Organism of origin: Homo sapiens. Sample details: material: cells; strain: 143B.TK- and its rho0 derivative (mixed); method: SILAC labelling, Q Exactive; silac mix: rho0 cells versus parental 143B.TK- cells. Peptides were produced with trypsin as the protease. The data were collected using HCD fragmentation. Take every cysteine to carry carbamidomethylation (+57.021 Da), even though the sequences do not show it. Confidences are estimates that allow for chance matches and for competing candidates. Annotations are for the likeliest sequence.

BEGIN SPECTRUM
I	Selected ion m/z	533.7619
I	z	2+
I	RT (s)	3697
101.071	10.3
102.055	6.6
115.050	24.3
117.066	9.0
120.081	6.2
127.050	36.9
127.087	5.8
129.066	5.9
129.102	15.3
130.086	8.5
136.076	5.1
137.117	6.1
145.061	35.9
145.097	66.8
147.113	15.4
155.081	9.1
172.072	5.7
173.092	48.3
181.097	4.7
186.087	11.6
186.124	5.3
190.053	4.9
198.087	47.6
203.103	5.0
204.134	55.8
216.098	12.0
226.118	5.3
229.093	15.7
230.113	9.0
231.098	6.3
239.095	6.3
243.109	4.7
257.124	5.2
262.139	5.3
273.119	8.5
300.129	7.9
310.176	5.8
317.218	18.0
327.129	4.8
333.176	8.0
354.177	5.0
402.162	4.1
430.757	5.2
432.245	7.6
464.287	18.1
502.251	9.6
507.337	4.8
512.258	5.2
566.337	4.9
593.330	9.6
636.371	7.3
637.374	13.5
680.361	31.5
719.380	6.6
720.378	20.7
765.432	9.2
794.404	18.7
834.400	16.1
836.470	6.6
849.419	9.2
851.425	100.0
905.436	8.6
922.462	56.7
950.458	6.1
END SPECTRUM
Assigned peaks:
147.113	y1 +K
204.134	y2 +G
317.218	y3 +L
464.287	y4 +F
593.330	y5 +E
680.361	y6 +S
794.404	y7 +N
851.425	y8 +G
922.462	y9 +A
145.061	b1 +(+43.01)-T
216.098	b2 +A
273.119	b3 +G
129.102	y1-18
130.086	y1-17
186.124	y2-18
834.400	y8-17
905.436	y9-17
198.087	b2-18
117.066	a1
101.071	AG-28 internal
129.066	AG internal
172.072	GN internal
243.109	AGN internal
102.055	immonium E
120.081	immonium F
Peptide candidates: {"(+43.01)-TAGNSEFLGK": 0.99}
PTMs: carbamylation on the N-terminus
Formula: C45H71N13O17
Bonds covered: 9 of 9